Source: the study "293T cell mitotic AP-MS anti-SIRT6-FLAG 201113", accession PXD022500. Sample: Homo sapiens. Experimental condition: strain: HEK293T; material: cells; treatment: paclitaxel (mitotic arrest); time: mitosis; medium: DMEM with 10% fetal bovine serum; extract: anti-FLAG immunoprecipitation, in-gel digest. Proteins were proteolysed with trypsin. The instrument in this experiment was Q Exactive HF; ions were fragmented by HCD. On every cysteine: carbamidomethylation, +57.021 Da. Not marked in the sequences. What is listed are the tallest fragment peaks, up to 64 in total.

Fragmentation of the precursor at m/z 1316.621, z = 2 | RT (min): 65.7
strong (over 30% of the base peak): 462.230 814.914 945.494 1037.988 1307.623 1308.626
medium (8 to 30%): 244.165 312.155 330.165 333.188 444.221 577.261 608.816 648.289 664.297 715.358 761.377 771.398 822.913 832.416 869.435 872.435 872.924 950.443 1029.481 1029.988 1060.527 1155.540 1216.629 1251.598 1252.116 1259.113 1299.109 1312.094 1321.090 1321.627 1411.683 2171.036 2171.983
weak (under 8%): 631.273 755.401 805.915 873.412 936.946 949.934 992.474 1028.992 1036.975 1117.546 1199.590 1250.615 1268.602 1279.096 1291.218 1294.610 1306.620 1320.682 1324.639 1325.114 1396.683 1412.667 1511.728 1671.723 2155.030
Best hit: unassigned